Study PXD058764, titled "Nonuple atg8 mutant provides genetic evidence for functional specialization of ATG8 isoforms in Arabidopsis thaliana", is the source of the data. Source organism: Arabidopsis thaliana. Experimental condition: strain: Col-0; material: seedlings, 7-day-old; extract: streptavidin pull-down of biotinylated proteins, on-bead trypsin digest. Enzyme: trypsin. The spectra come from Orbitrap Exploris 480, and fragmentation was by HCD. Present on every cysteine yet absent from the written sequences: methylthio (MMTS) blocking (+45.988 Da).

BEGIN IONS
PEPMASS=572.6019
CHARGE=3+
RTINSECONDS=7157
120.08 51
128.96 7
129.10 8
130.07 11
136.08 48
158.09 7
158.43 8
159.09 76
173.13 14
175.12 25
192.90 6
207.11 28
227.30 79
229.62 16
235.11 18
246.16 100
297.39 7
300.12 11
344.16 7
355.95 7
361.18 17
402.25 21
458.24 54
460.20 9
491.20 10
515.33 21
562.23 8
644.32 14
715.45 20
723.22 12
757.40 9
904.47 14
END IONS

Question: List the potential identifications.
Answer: AYSPDFMFIWPN(+0.98)AR
Match confidence: 0.99

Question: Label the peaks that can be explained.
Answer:
120.08 → imm F
136.08 → imm Y
158.09 → y1-NH3
159.09 → imm W
175.12 → y1
207.11 → a2
229.62 → y4^2+
235.11 → b2
246.16 → y2
300.12 → int(SPD)
344.16 → y3-NH3
361.18 → y3
458.24 → y4
491.20 → int(PDFM)
644.32 → y5
757.40 → y6
904.47 → y7

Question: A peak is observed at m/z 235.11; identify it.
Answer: Peak at m/z 235.11, assigned b2: the first 2 residues (AY), charge 1+.